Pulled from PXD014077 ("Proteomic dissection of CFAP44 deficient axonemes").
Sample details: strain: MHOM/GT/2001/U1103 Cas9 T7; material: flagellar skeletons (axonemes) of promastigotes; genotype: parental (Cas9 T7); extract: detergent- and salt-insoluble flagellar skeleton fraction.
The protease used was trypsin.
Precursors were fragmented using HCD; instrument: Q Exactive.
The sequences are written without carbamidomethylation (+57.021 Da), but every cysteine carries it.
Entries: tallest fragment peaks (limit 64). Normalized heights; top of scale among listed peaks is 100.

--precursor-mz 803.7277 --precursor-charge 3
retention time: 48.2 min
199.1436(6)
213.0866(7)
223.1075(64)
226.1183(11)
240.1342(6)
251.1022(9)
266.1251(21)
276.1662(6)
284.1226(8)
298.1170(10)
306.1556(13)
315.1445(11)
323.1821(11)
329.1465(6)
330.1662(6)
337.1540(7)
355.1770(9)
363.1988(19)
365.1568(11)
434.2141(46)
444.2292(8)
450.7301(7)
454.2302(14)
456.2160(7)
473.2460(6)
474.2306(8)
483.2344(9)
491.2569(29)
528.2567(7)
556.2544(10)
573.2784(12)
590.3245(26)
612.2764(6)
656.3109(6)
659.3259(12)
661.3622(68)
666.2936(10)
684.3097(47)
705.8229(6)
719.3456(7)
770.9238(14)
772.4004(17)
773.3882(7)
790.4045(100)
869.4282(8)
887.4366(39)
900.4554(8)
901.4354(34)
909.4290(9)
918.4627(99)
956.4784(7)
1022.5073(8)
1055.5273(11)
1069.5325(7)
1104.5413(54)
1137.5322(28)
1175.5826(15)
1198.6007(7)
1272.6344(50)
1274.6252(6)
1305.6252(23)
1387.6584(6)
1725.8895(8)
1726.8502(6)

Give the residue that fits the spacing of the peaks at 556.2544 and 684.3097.
Spacing 128.0553 -> glutamine (Q), residue mass 128.0586.

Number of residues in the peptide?
Residues: 21.

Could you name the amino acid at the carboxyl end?
It is arginine (R).

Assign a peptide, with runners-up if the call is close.
SYPAHQPQLDPAWQEAVQSTR (near certain, 99%)

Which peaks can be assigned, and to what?
790.4045: y7, 918.4627: y8, 661.3622: y6, 223.1075: a2, 1104.5413: y9, 1272.6344: y11, 684.3097: b6, 434.2141: PAHQ internal, 901.4354: y8-NH3, 491.2569: y4, 1137.5322: b10, 590.3245: y5, 1305.6252: b12, 266.1251: HQ internal, 363.1988: y3, 772.4004: y7-H2O, 1175.5826: y10, 454.2302: PQLD internal, 306.1556: PAH internal, 659.3259: PAHQPQ internal, 226.1183: QP internal, 315.1445: WQ internal, 666.2936: b6-H2O, 556.2544: b5, 251.1022: b2, 909.4290: b8, 355.1770: PAW internal, 483.2344: PAWQ internal, 474.2306: y4-NH3, 900.4554: y8-H2O, 284.1226: DPA internal, 1022.5073: b9, 450.7301: y8-H2O++, 528.2567: a5, 213.0866: DP internal, 329.1465: QEA internal, 1387.6584: y12, 276.1662: y2, 656.3109: a6, 473.2460: y4-H2O, 612.2764: PAWQE internal